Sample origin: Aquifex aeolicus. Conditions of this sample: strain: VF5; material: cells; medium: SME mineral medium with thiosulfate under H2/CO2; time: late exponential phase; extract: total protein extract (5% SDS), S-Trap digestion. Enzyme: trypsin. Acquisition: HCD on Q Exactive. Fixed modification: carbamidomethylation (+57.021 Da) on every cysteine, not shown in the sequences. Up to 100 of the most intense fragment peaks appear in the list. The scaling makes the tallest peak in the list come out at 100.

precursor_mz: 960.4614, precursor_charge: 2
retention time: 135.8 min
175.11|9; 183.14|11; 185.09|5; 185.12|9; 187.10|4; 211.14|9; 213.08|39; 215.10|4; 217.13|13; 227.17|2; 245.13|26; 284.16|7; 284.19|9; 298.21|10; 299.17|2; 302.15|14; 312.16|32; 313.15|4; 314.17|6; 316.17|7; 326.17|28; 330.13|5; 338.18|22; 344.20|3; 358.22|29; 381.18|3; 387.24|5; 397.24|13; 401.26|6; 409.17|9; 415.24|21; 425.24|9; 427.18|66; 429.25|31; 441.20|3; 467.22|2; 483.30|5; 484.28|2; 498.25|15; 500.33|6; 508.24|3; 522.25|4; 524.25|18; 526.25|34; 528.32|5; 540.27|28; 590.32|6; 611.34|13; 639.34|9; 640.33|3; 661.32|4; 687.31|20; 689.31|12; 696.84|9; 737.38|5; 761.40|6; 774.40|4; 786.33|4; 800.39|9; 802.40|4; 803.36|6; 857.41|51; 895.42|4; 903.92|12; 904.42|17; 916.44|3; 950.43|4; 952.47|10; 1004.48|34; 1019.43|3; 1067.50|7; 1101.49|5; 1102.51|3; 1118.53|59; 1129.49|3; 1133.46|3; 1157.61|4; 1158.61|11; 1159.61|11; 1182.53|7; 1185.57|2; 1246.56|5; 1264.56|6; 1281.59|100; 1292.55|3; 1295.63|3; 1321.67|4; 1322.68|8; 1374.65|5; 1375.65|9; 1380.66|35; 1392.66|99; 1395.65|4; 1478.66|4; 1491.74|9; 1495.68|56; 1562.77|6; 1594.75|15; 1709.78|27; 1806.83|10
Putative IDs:
#1 IPDVDVYNFGLYGEYR (high, 99%)
Modifications: none | Elemental formula: C90H126N20O27 | Matched intensity: 55% | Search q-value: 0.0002 | Species: Aquifex aeolicus | Cleavage: one end was not made by the enzyme | Residues the ladder does not order: G13-E14, Y15-R16
Identified fragments: 1281.59 -> y10, 427.18 -> internal PDVD, 1118.53 -> y9, 1495.68 -> y12, 857.41 -> y7, 1380.66 -> y11, 526.25 -> internal PDVDV, 1004.48 -> y8, 312.16 -> internal PDV, 326.17 -> b3, 540.27 -> b5, 1709.78 -> y14, 338.18 -> y2, 687.31 -> y5, 524.25 -> y4, 904.42 -> y15^2 isotope, 1594.75 -> y13, 397.24 -> a4, 903.92 -> y15^2, 689.31 -> internal PDVDVY, 1806.83 -> y15, 425.24 -> b4, 800.39 -> y6, 1264.56 -> y10-NH3, 314.17 -> internal VDV, 330.13 -> internal DVD, 1101.49 -> y9-NH3, 522.25 -> b5-H2O, 1478.66 -> y12-NH3, 802.40 -> b7, 774.40 -> a7, 916.44 -> b8, 1102.51 -> b10-H2O